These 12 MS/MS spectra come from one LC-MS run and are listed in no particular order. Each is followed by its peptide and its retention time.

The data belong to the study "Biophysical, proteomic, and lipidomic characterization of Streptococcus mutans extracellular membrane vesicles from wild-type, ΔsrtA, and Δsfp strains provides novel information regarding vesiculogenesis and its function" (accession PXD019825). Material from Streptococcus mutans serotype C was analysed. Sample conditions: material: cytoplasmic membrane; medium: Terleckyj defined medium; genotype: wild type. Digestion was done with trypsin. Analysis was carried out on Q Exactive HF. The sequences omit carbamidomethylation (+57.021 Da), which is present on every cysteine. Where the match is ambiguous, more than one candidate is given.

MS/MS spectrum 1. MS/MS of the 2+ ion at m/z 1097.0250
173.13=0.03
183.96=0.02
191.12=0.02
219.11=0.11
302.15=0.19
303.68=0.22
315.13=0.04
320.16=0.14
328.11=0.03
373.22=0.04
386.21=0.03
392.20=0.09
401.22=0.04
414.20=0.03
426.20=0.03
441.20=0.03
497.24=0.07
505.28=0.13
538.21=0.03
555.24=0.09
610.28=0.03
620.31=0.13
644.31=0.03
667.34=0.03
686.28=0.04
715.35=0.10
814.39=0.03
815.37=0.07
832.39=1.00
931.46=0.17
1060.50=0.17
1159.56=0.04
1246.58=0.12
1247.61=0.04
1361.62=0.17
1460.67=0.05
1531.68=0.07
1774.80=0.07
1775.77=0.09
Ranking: {"FATVGGEAVDSVEVPDDLNMK": "99%"}
Fragment annotation:
173.13=0.03 [none]
183.96=0.02 [none]
191.12=0.02 [a_2]
219.11=0.11 [b_2]
302.15=0.19 [b_3-H2O]
303.68=0.22 [none]
315.13=0.04 [int. GGEA]
320.16=0.14 [b_3]
328.11=0.03 [int. PDD]
373.22=0.04 [none]
386.21=0.03 [none]
392.20=0.09 [y_3]
401.22=0.04 [b_4-H2O]
414.20=0.03 [none]
426.20=0.03 [none]
441.20=0.03 [int. EVPD]
497.24=0.07 [none]
505.28=0.13 [y_4]
538.21=0.03 [none]
555.24=0.09 [int. PDDLN]
610.28=0.03 [none]
620.31=0.13 [y_5]
644.31=0.03 [b_7-H2O]
667.34=0.03 [none]
686.28=0.04 [int. PDDLNM]
715.35=0.10 [b_8-H2O]
814.39=0.03 [y_7-H2O]
815.37=0.07 [y_7-NH3]
832.39=1.00 [y_7]
931.46=0.17 [y_8]
1060.50=0.17 [y_9]
1159.56=0.04 [y_10]
1246.58=0.12 [y_11]
1247.61=0.04 [none]
1361.62=0.17 [y_12]
1460.67=0.05 [y_13]
1531.68=0.07 [none]
1774.80=0.07 [y_17]
1775.77=0.09 [none]
Eluted at 88.1 min

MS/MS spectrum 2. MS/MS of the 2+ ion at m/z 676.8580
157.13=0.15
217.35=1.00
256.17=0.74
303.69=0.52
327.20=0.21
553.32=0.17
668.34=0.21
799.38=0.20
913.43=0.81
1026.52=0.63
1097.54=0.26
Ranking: {"AALALNMDIHQR": "99%"}
Fragment annotation:
157.13=0.15 [none]
217.35=1.00 [none]
256.17=0.74 [b_3]
303.69=0.52 [none]
327.20=0.21 [b_4]
553.32=0.17 [y_4]
668.34=0.21 [y_5]
799.38=0.20 [y_6]
913.43=0.81 [y_7]
1026.52=0.63 [y_8]
1097.54=0.26 [y_9]
Eluted at 47.4 min

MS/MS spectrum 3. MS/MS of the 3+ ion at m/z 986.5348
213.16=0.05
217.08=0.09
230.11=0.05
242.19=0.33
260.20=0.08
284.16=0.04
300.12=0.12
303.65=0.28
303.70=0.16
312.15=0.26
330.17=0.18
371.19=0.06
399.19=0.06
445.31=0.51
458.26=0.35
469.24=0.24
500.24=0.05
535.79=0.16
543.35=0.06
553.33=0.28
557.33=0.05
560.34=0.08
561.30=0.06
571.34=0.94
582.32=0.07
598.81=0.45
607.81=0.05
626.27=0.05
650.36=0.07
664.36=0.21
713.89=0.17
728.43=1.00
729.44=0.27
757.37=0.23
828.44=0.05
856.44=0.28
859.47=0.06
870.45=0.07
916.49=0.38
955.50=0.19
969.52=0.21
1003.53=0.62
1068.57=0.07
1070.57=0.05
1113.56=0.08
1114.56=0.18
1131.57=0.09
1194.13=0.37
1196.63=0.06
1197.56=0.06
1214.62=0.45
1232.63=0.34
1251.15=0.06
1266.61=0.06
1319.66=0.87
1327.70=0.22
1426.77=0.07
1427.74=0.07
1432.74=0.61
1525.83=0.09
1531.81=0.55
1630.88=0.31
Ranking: {"DTLKIPSDVTSGIVVLSTQSGMPADGKLK": "99%"}
Fragment annotation:
213.16=0.05 [int. IV]
217.08=0.09 [b_2]
230.11=0.05 [int. TQ]
242.19=0.33 [y_2-H2O]
260.20=0.08 [y_2]
284.16=0.04 [none]
300.12=0.12 [int. PSD]
303.65=0.28 [none]
303.70=0.16 [none]
312.15=0.26 [b_3-H2O]
330.17=0.18 [b_3]
371.19=0.06 [none]
399.19=0.06 [int. PSDV]
445.31=0.51 [y_4]
458.26=0.35 [b_4]
469.24=0.24 [int. PADGK]
500.24=0.05 [int. PSDVT]
535.79=0.16 [b_10++]
543.35=0.06 [a_5]
553.33=0.28 [b_5-H2O]
557.33=0.05 [none]
560.34=0.08 [y_5]
561.30=0.06 [none]
571.34=0.94 [b_5]
582.32=0.07 [int. PADGKL]
598.81=0.45 [b_12-H2O++]
607.81=0.05 [b_12++]
626.27=0.05 [none]
650.36=0.07 [none]
664.36=0.21 [b_13++]
713.89=0.17 [b_14++]
728.43=1.00 [y_7]
729.44=0.27 [none]
757.37=0.23 [none]
828.44=0.05 [none]
856.44=0.28 [none]
859.47=0.06 [y_8]
870.45=0.07 [b_8]
916.49=0.38 [y_9]
955.50=0.19 [none]
969.52=0.21 [b_9]
1003.53=0.62 [y_10]
1068.57=0.07 [none]
1070.57=0.05 [b_10]
1113.56=0.08 [y_11-H2O]
1114.56=0.18 [y_11-NH3]
1131.57=0.09 [y_11]
1194.13=0.37 [y_24++]
1196.63=0.06 [none]
1197.56=0.06 [none]
1214.62=0.45 [b_12]
1232.63=0.34 [y_12]
1251.15=0.06 [none]
1266.61=0.06 [none]
1319.66=0.87 [y_13]
1327.70=0.22 [b_13]
1426.77=0.07 [b_14]
1427.74=0.07 [none]
1432.74=0.61 [y_14]
1525.83=0.09 [b_15]
1531.81=0.55 [y_15]
1630.88=0.31 [y_16]
Eluted at 96.8 min

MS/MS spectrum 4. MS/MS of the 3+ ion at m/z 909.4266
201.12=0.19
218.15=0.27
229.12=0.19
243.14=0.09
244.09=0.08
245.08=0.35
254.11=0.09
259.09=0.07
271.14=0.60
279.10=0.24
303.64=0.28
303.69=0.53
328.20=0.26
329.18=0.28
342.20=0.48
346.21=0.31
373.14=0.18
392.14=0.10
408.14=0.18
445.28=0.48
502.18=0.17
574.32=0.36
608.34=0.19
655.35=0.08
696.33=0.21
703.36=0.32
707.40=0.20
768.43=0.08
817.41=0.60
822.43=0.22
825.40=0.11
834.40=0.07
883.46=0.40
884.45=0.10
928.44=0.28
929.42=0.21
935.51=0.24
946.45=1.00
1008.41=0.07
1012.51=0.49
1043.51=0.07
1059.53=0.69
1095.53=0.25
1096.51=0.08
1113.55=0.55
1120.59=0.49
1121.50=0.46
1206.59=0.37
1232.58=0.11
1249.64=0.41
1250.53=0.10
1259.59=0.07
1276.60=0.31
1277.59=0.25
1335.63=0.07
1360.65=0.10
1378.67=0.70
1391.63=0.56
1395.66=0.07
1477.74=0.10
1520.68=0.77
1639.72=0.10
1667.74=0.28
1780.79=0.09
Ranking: {"NGVIDRIDETYDEFLENEEVQAK": "90%"}
Fragment annotation:
201.12=0.19 [y_2-NH3]
218.15=0.27 [y_2]
229.12=0.19 [none]
243.14=0.09 [a_3]
244.09=0.08 [int. EN]
245.08=0.35 [int. DE]
254.11=0.09 [b_3-NH3]
259.09=0.07 [int. EE]
271.14=0.60 [b_3]
279.10=0.24 [int. YD]
303.64=0.28 [none]
303.69=0.53 [none]
328.20=0.26 [y_3-H2O]
329.18=0.28 [y_3-NH3]
342.20=0.48 [none]
346.21=0.31 [y_3]
373.14=0.18 [int. ENE]
392.14=0.10 [int. DEF]
408.14=0.18 [int. YDE]
445.28=0.48 [y_4]
502.18=0.17 [none]
574.32=0.36 [y_5]
608.34=0.19 [none]
655.35=0.08 [b_6]
696.33=0.21 [b_12++]
703.36=0.32 [y_6]
707.40=0.20 [none]
768.43=0.08 [b_7]
817.41=0.60 [y_7]
822.43=0.22 [none]
825.40=0.11 [none]
834.40=0.07 [none]
883.46=0.40 [b_8]
884.45=0.10 [none]
928.44=0.28 [y_8-H2O]
929.42=0.21 [y_8-NH3]
935.51=0.24 [none]
946.45=1.00 [y_8]
1008.41=0.07 [none]
1012.51=0.49 [b_9]
1043.51=0.07 [none]
1059.53=0.69 [y_9]
1095.53=0.25 [b_10-H2O]
1096.51=0.08 [b_10-NH3]
1113.55=0.55 [b_10]
1120.59=0.49 [none]
1121.50=0.46 [none]
1206.59=0.37 [y_10]
1232.58=0.11 [none]
1249.64=0.41 [none]
1250.53=0.10 [none]
1259.59=0.07 [b_11-NH3]
1276.60=0.31 [b_11]
1277.59=0.25 [none]
1335.63=0.07 [y_11]
1360.65=0.10 [none]
1378.67=0.70 [none]
1391.63=0.56 [b_12]
1395.66=0.07 [none]
1477.74=0.10 [none]
1520.68=0.77 [b_13]
1639.72=0.10 [none]
1667.74=0.28 [b_14]
1780.79=0.09 [none]
Probably co-isolated: LDLVEEGQLDVFNSLK/2 at m/z 909.98, with b_2 229.12, b_3 342.20, y_5 608.34, y_6 707.40, y_7 822.43, y_8 935.51, y_10 1120.59, y_11 1249.64, y_12 1378.67
Eluted at 113.1 min

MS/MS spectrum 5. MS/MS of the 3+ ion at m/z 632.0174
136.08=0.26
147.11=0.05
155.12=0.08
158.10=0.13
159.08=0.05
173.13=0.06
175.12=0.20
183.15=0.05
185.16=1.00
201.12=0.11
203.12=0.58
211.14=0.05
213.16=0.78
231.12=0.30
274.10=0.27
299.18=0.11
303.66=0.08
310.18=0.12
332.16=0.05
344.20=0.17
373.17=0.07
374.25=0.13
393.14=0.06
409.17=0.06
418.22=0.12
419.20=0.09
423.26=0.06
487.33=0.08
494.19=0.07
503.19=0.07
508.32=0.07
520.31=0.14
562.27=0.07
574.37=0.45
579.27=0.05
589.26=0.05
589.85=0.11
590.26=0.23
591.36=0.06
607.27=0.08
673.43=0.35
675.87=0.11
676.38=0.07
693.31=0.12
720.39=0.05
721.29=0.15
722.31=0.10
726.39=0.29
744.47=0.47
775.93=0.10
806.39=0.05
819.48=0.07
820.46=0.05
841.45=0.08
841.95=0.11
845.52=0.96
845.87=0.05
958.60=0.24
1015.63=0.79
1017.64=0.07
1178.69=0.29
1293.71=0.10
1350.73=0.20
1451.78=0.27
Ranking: {"IVMVTGDYGLTAVSIAKR": "99%"}
Fragment annotation:
136.08=0.26 [imm. Y]
147.11=0.05 [none]
155.12=0.08 [none]
158.10=0.13 [none]
159.08=0.05 [int. TG]
173.13=0.06 [int. VT-CO]
175.12=0.20 [y_1]
183.15=0.05 [none]
185.16=1.00 [a_2]
201.12=0.11 [int. VT]
203.12=0.58 [int. VM-CO]
211.14=0.05 [none]
213.16=0.78 [b_2]
231.12=0.30 [int. VM]
274.10=0.27 [int. TGD]
299.18=0.11 [none]
303.66=0.08 [none]
310.18=0.12 [none]
332.16=0.05 [int. MVT]
344.20=0.17 [b_3]
373.17=0.07 [int. VTGD]
374.25=0.13 [y_3]
393.14=0.06 [int. GDYG]
409.17=0.06 [none]
418.22=0.12 [none]
419.20=0.09 [none]
423.26=0.06 [y_8++]
487.33=0.08 [y_4]
494.19=0.07 [none]
503.19=0.07 [none]
508.32=0.07 [y_10++]
520.31=0.14 [none]
562.27=0.07 [none]
574.37=0.45 [y_5]
579.27=0.05 [none]
589.26=0.05 [none]
589.85=0.11 [y_11++]
590.26=0.23 [none]
591.36=0.06 [none]
607.27=0.08 [none]
673.43=0.35 [y_6]
675.87=0.11 [y_13++]
676.38=0.07 [none]
693.31=0.12 [none]
720.39=0.05 [none]
721.29=0.15 [none]
722.31=0.10 [none]
726.39=0.29 [y_14++]
744.47=0.47 [y_7]
775.93=0.10 [y_15++]
806.39=0.05 [none]
819.48=0.07 [none]
820.46=0.05 [none]
841.45=0.08 [y_16++]
841.95=0.11 [y_16++ iso1]
845.52=0.96 [y_8]
845.87=0.05 [none]
958.60=0.24 [y_9]
1015.63=0.79 [y_10]
1017.64=0.07 [none]
1178.69=0.29 [y_11]
1293.71=0.10 [y_12]
1350.73=0.20 [y_13]
1451.78=0.27 [y_14]
Eluted at 76.9 min

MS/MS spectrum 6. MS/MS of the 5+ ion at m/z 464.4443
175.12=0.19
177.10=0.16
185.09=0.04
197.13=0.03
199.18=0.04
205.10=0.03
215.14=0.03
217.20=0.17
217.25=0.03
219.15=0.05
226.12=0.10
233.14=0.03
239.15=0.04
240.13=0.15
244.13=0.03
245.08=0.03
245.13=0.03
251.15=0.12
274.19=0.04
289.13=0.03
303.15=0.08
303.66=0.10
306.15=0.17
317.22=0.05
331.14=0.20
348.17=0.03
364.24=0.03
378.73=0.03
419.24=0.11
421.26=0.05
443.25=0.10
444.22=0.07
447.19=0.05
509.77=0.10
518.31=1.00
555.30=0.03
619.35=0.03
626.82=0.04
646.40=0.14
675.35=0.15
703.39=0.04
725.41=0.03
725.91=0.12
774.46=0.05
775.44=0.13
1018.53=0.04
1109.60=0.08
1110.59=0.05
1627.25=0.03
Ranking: {"NLHLFTDKPSFDEQKPFVR": "99%"}
Fragment annotation:
175.12=0.19 [y_1]
177.10=0.16 [none]
185.09=0.04 [int. PS]
197.13=0.03 [none]
199.18=0.04 [none]
205.10=0.03 [none]
215.14=0.03 [none]
217.20=0.17 [none]
217.25=0.03 [none]
219.15=0.05 [none]
226.12=0.10 [none]
233.14=0.03 [none]
239.15=0.04 [none]
240.13=0.15 [none]
244.13=0.03 [int. DK]
245.08=0.03 [int. DE]
245.13=0.03 [int. PF]
251.15=0.12 [int. LH]
274.19=0.04 [y_2]
289.13=0.03 [none]
303.15=0.08 [none]
303.66=0.10 [none]
306.15=0.17 [none]
317.22=0.05 [none]
331.14=0.20 [none]
348.17=0.03 [b_3-NH3]
364.24=0.03 [int. LHL]
378.73=0.03 [none]
419.24=0.11 [none]
421.26=0.05 [y_3]
443.25=0.10 [y_7-H2O++]
444.22=0.07 [none]
447.19=0.05 [int. PSFD]
509.77=0.10 [y_8++]
518.31=1.00 [y_4]
555.30=0.03 [none]
619.35=0.03 [none]
626.82=0.04 [y_10++]
646.40=0.14 [y_5]
675.35=0.15 [y_11++]
703.39=0.04 [none]
725.41=0.03 [none]
725.91=0.12 [none]
774.46=0.05 [y_6]
775.44=0.13 [none]
1018.53=0.04 [y_8]
1109.60=0.08 [none]
1110.59=0.05 [none]
1627.25=0.03 [none]
Eluted at 62.7 min

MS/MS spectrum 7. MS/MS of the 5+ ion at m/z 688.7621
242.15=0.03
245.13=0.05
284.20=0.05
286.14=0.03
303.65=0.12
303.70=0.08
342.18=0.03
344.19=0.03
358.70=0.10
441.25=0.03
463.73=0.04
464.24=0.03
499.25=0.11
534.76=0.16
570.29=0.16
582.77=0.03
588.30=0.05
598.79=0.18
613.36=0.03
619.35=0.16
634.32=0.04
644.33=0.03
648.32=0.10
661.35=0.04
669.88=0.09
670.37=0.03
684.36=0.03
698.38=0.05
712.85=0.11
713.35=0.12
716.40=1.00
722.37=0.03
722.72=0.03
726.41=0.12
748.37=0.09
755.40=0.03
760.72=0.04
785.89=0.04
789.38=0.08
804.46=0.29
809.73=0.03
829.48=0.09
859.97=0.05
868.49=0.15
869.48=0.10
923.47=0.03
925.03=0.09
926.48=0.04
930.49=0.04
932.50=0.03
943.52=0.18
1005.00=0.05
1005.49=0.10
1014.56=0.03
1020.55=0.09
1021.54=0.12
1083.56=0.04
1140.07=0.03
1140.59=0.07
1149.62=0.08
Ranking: {"NIERFEHAAAGVEAGKISGAVGNFANIPPFVEK": "99%"}
Fragment annotation:
242.15=0.03 [none]
245.13=0.05 [int. PF]
284.20=0.05 [none]
286.14=0.03 [int. GVE]
303.65=0.12 [none]
303.70=0.08 [none]
342.18=0.03 [int. PPF]
344.19=0.03 [int. PFV]
358.70=0.10 [y_6++]
441.25=0.03 [int. PPFV]
463.73=0.04 [b_7++]
464.24=0.03 [none]
499.25=0.11 [b_8++]
534.76=0.16 [b_9++]
570.29=0.16 [b_10++]
582.77=0.03 [none]
588.30=0.05 [none]
598.79=0.18 [b_11++]
613.36=0.03 [none]
619.35=0.16 [y_5]
634.32=0.04 [none]
644.33=0.03 [none]
648.32=0.10 [b_12++]
661.35=0.04 [none]
669.88=0.09 [none]
670.37=0.03 [none]
684.36=0.03 [none]
698.38=0.05 [y_6-H2O]
712.85=0.11 [b_13++]
713.35=0.12 [b_13++ iso1]
716.40=1.00 [y_6]
722.37=0.03 [b_22+++]
722.72=0.03 [none]
726.41=0.12 [none]
748.37=0.09 [b_14++]
755.40=0.03 [none]
760.72=0.04 [none]
785.89=0.04 [none]
789.38=0.08 [b_6]
804.46=0.29 [none]
809.73=0.03 [none]
829.48=0.09 [y_7]
859.97=0.05 [none]
868.49=0.15 [none]
869.48=0.10 [none]
923.47=0.03 [none]
925.03=0.09 [none]
926.48=0.04 [none]
930.49=0.04 [none]
932.50=0.03 [none]
943.52=0.18 [y_8]
1005.00=0.05 [b_20++]
1005.49=0.10 [b_20++ iso1]
1014.56=0.03 [y_9]
1020.55=0.09 [none]
1021.54=0.12 [none]
1083.56=0.04 [none]
1140.07=0.03 [b_23++]
1140.59=0.07 [none]
1149.62=0.08 [none]
Eluted at 92.7 min

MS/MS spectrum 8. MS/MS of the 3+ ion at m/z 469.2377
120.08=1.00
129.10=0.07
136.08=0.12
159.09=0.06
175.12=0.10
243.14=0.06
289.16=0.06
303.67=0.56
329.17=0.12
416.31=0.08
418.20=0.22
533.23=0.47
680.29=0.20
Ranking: {"QELIELFDENR": "99%"}
Fragment annotation:
120.08=1.00 [imm. F]
129.10=0.07 [none]
136.08=0.12 [none]
159.09=0.06 [none]
175.12=0.10 [y_1]
243.14=0.06 [none]
289.16=0.06 [y_2]
303.67=0.56 [none]
329.17=0.12 [none]
416.31=0.08 [none]
418.20=0.22 [y_3]
533.23=0.47 [y_4]
680.29=0.20 [y_5]
Eluted at 87.9 min

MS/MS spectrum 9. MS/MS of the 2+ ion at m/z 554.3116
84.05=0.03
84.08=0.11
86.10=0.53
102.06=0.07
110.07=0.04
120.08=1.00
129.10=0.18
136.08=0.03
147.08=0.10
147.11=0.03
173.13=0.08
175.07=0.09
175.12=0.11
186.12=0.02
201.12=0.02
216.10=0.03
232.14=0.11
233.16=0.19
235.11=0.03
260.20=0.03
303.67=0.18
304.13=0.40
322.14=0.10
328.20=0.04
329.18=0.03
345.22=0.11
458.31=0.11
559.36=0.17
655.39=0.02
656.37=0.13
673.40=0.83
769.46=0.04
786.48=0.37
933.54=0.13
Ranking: {"SSFINTLLGR": "99%"}
Fragment annotation:
84.05=0.03 [none]
84.08=0.11 [none]
86.10=0.53 [imm. L/I]
102.06=0.07 [none]
110.07=0.04 [none]
120.08=1.00 [imm. F]
129.10=0.18 [none]
136.08=0.03 [none]
147.08=0.10 [a_2]
147.11=0.03 [none]
173.13=0.08 [none]
175.07=0.09 [b_2]
175.12=0.11 [y_1]
186.12=0.02 [none]
201.12=0.02 [none]
216.10=0.03 [int. NT]
232.14=0.11 [y_2]
233.16=0.19 [none]
235.11=0.03 [int. SF]
260.20=0.03 [none]
303.67=0.18 [none]
304.13=0.40 [b_3-H2O]
322.14=0.10 [b_3]
328.20=0.04 [y_3-NH3]
329.18=0.03 [int. INT]
345.22=0.11 [y_3]
458.31=0.11 [y_4]
559.36=0.17 [y_5]
655.39=0.02 [y_6-H2O]
656.37=0.13 [y_6-NH3]
673.40=0.83 [y_6]
769.46=0.04 [y_7-NH3]
786.48=0.37 [y_7]
933.54=0.13 [y_8]
Eluted at 89.1 min

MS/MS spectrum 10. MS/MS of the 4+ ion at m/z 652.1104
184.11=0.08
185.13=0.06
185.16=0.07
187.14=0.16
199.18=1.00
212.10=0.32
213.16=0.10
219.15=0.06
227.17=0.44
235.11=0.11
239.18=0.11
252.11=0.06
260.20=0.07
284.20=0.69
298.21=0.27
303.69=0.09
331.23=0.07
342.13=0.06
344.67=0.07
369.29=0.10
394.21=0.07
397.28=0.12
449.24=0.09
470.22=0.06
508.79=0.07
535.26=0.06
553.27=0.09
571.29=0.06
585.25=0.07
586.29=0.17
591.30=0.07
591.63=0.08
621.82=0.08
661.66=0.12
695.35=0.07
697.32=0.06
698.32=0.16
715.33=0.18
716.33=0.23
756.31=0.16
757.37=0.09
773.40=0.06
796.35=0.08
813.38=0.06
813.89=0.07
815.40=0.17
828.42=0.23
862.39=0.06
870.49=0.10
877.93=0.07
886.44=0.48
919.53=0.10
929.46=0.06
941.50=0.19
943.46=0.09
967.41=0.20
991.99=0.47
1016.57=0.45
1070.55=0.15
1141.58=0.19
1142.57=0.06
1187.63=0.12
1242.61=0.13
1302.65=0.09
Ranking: {"IIAVLIPNPEDKDGNPPKEAYALK": "99%"}
Fragment annotation:
184.11=0.08 [int. PN-CO]
185.13=0.06 [int. IA]
185.16=0.07 [int. VL-CO]
187.14=0.16 [none]
199.18=1.00 [a_2]
212.10=0.32 [int. PN]
213.16=0.10 [int. VL]
219.15=0.06 [none]
227.17=0.44 [b_2]
235.11=0.11 [int. AY]
239.18=0.11 [none]
252.11=0.06 [none]
260.20=0.07 [y_2]
284.20=0.69 [int. IAV]
298.21=0.27 [b_3]
303.69=0.09 [none]
331.23=0.07 [y_3]
342.13=0.06 [int. PED]
344.67=0.07 [none]
369.29=0.10 [none]
394.21=0.07 [none]
397.28=0.12 [b_4]
449.24=0.09 [none]
470.22=0.06 [int. PEDK]
508.79=0.07 [y_9++]
535.26=0.06 [none]
553.27=0.09 [none]
571.29=0.06 [none]
585.25=0.07 [int. PEDKD]
586.29=0.17 [none]
591.30=0.07 [y_16+++]
591.63=0.08 [y_16+++ iso1]
621.82=0.08 [none]
661.66=0.12 [y_18+++]
695.35=0.07 [none]
697.32=0.06 [none]
698.32=0.16 [none]
715.33=0.18 [none]
716.33=0.23 [none]
756.31=0.16 [none]
757.37=0.09 [none]
773.40=0.06 [y_14++]
796.35=0.08 [none]
813.38=0.06 [none]
813.89=0.07 [none]
815.40=0.17 [none]
828.42=0.23 [none]
862.39=0.06 [none]
870.49=0.10 [none]
877.93=0.07 [y_16-NH3++]
886.44=0.48 [y_16++]
919.53=0.10 [none]
929.46=0.06 [none]
941.50=0.19 [none]
943.46=0.09 [y_17++]
967.41=0.20 [none]
991.99=0.47 [y_18++]
1016.57=0.45 [y_9]
1070.55=0.15 [none]
1141.58=0.19 [none]
1142.57=0.06 [none]
1187.63=0.12 [y_11]
1242.61=0.13 [none]
1302.65=0.09 [none]
Probably co-isolated: TLNHSYVNSSDFTAELLEHTNSK/4 at m/z 652.56, with y_4 449.24, b_5 553.27, y_5 586.29, y_6 715.33, b_6 716.33, b_7 815.40, y_7 828.42, y_8 941.50, y_9 1070.55, y_10 1141.58
Eluted at 70.7 min

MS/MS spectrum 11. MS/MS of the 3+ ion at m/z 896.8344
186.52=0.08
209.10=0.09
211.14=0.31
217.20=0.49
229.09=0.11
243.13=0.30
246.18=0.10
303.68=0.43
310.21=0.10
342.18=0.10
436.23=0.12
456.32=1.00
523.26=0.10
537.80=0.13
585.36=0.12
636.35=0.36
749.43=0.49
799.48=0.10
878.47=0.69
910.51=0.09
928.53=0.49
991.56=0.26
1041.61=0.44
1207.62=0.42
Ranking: {"HANLSIIEITDVNNLIETLEPLVK": "99%"}
Fragment annotation:
186.52=0.08 [none]
209.10=0.09 [b_2]
211.14=0.31 [int. PL]
217.20=0.49 [none]
229.09=0.11 [int. NN]
243.13=0.30 [int. IE]
246.18=0.10 [y_2]
303.68=0.43 [none]
310.21=0.10 [int. PLV]
342.18=0.10 [int. NNL]
436.23=0.12 [b_4]
456.32=1.00 [y_4]
523.26=0.10 [b_5]
537.80=0.13 [b_10-H2O++]
585.36=0.12 [y_5]
636.35=0.36 [b_6]
749.43=0.49 [b_7]
799.48=0.10 [y_7]
878.47=0.69 [b_8]
910.51=0.09 [y_8-H2O]
928.53=0.49 [y_8]
991.56=0.26 [b_9]
1041.61=0.44 [y_9]
1207.62=0.42 [b_11]
Eluted at 144.7 min

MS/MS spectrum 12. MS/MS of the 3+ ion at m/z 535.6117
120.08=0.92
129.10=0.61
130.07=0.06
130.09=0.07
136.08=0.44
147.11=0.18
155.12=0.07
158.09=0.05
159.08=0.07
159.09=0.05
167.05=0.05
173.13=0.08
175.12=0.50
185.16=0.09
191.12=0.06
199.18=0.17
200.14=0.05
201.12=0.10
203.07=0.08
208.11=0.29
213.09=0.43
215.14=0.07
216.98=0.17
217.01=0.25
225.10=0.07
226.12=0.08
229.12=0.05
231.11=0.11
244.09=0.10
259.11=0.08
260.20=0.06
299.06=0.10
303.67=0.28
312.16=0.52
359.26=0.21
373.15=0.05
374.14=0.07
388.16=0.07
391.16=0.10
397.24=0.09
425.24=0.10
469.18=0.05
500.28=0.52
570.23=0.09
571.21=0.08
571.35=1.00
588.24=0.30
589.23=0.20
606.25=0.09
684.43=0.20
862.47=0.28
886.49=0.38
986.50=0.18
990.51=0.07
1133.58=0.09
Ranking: {"QFDQSISDIPDVLK": "99%"}
Fragment annotation:
120.08=0.92 [imm. F]
129.10=0.61 [y_1-H2O]
130.07=0.06 [none]
130.09=0.07 [y_1-NH3]
136.08=0.44 [none]
147.11=0.18 [y_1]
155.12=0.07 [none]
158.09=0.05 [none]
159.08=0.07 [none]
159.09=0.05 [none]
167.05=0.05 [none]
173.13=0.08 [int. SI-CO]
175.12=0.50 [none]
185.16=0.09 [none]
191.12=0.06 [none]
199.18=0.17 [none]
200.14=0.05 [none]
201.12=0.10 [int. SI]
203.07=0.08 [int. SD]
208.11=0.29 [none]
213.09=0.43 [int. PD]
215.14=0.07 [none]
216.98=0.17 [none]
217.01=0.25 [none]
225.10=0.07 [none]
226.12=0.08 [none]
229.12=0.05 [int. DI]
231.11=0.11 [none]
244.09=0.10 [int. DQ]
259.11=0.08 [b_2-NH3]
260.20=0.06 [y_2]
299.06=0.10 [none]
303.67=0.28 [none]
312.16=0.52 [int. PDV]
359.26=0.21 [y_3]
373.15=0.05 [b_3-H2O]
374.14=0.07 [b_3-NH3]
388.16=0.07 [none]
391.16=0.10 [b_3]
397.24=0.09 [none]
425.24=0.10 [int. IPDV]
469.18=0.05 [none]
500.28=0.52 [y_9++]
570.23=0.09 [none]
571.21=0.08 [none]
571.35=1.00 [y_5]
588.24=0.30 [b_5-H2O]
589.23=0.20 [b_5-NH3]
606.25=0.09 [b_5]
684.43=0.20 [y_6]
862.47=0.28 [none]
886.49=0.38 [y_8]
986.50=0.18 [none]
990.51=0.07 [none]
1133.58=0.09 [none]
Eluted at 91.0 min